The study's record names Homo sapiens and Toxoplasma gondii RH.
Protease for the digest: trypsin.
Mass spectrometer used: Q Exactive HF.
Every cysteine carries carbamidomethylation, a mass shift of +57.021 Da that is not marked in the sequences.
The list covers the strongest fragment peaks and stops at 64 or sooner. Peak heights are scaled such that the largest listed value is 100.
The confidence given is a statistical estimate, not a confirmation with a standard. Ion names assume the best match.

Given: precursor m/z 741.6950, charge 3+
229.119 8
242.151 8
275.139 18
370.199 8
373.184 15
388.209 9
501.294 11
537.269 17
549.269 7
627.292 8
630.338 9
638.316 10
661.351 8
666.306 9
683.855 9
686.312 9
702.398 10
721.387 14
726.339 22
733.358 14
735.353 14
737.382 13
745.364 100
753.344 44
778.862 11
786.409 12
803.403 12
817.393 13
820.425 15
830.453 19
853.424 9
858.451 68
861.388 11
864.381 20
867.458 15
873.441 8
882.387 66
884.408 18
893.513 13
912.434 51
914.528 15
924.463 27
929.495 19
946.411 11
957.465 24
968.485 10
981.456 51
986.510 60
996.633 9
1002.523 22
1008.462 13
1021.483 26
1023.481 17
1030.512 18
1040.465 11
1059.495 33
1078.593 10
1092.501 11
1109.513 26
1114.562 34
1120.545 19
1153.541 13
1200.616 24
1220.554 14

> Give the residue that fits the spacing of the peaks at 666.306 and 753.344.
The gap equals 87.038 and corresponds to serine (S), which has a residue mass of 87.032.

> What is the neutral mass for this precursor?
Mass (neutral) 2222.063 Da, computed as (m/z − 1.00728) × 3.

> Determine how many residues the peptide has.
18 amino acid residues.

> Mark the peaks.
y4 (537.269), y5 (666.306), y6 (753.344), y7 (882.387), y8 (981.456), y9 (1109.513), b3 (388.209), b4 (501.294), b5 (630.338), b6 (745.364), b6++ (373.184), b7 (858.451), b8 (986.510), b9 (1114.562), y7-H2O (864.381), y10-NH3 (1220.554), b3-H2O (370.199), b9-NH3++ (549.269), a7 (830.453), internal-DL (229.119), internal-LQ (242.151)

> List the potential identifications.
HHLIEDLQQQVESEFDQK, probability 99%

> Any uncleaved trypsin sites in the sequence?
Zero missed sites.